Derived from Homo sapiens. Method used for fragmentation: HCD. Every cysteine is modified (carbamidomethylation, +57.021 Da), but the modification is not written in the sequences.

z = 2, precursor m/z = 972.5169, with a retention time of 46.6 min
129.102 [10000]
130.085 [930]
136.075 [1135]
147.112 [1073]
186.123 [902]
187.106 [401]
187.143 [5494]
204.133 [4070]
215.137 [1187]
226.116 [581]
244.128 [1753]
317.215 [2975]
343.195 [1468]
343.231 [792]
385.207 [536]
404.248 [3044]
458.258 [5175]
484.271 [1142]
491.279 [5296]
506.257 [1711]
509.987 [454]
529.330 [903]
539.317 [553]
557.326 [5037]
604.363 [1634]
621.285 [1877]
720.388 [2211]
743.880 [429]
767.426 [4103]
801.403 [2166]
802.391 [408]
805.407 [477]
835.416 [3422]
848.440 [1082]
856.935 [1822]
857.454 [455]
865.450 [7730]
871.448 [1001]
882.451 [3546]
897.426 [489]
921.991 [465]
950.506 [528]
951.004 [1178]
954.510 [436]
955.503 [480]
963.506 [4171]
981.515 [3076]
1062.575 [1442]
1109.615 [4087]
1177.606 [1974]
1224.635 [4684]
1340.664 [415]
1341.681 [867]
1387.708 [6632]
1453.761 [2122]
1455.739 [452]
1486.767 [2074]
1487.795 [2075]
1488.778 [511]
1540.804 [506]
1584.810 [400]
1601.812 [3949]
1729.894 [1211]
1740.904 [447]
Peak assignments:
mz,ion
147.112,y1
204.133,y2
317.215,y3
404.248,y4
491.279,y5
604.363,y6
767.426,y7
882.451,y8
981.515,y9
1109.615,y10
1224.635,y11
1387.708,y12
1486.767,y13
743.880,y13^2+
1601.812,y14
801.403,y14^2+
1729.894,y15
865.450,y15^2+
921.991,y16^2+
215.137,b2
343.231,b3
458.258,b4
557.326,b5
720.388,b6
835.416,b7
963.506,b8
1062.575,b9
1177.606,b10
1340.664,b11
1453.761,b12
1740.904,b15
129.102,y1-H2O
130.085,y1-NH3
186.123,y2-H2O
187.106,y2-NH3
856.935,y15-NH3^2+
539.317,b5-H2O
805.407,b14-H2O^2+
187.143,a2
529.330,a5
244.128,int. KD
343.195,int. KDV
506.257,int. KDVY
136.075,immonium Y
Call: TIKDVYDKVDYLSSLGK, high, 99%
Formula: C88H142N20O29 | Monoisotopic mass: 1943.0252 Da | Cleavages seen: 16 of 16 | Protein's organism: Homo sapiens | Precursor neutral mass: 1943.019 Da